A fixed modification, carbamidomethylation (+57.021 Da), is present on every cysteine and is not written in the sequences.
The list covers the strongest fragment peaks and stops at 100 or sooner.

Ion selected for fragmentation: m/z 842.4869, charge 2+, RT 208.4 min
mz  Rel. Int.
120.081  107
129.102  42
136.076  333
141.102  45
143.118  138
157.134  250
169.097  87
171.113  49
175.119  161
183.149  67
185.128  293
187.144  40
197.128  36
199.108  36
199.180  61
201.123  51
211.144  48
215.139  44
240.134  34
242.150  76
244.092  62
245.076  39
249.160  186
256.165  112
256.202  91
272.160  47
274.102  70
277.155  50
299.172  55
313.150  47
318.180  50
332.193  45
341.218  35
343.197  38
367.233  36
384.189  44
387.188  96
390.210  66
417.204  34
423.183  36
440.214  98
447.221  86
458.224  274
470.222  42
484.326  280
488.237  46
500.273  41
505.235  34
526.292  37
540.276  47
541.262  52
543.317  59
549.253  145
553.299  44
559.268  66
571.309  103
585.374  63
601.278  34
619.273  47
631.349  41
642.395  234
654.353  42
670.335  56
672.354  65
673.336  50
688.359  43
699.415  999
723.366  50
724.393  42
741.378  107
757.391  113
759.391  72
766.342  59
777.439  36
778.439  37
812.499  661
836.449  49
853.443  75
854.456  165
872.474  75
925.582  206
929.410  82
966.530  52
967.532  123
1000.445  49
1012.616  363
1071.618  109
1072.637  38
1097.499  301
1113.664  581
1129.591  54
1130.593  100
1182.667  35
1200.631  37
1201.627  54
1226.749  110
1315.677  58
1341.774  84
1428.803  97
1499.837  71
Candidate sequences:
1. AIASDITSLIGGTPLVR 99%
Mods: none | Calculated mass: 1682.9567 Da | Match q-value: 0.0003 | Measured neutral mass: 1682.959 Da
Peak annotations:
y1 175.119
y4 484.326
y5 585.374
y6 642.395
y7 699.415
y8 812.499
y9 925.582
y10 1012.616
y11 1113.664
y12 1226.749
y13 1341.774
y14 1428.803
y15 1499.837
b2 185.128
b3 256.165
b4 343.197
b5 458.224
b6 571.309
b7 672.354
b8 759.391
b9 872.474
b5-H2O 440.214
b6-H2O 553.299
b7-H2O 654.353
b8-H2O 741.378
b9-H2O 854.456
a2 157.134
a6 543.317
internal IG-CO 143.118
internal IG 171.113
internal PL-CO 183.149
internal IT-CO 187.144
internal IT-H2O 197.128
internal TP 199.108
internal SL 201.123
internal PL 211.144
internal IT 215.139
internal IAS 272.160
internal ASD 274.102
internal GGTP 313.150
internal LIGG 341.218
internal IASD 387.188

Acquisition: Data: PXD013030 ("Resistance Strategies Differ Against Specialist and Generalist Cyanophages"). Experimental condition: organism: Synechococcus; treatment: cyanophage infection. Proteins were digested with trypsin. Setup: Q Exactive, HCD.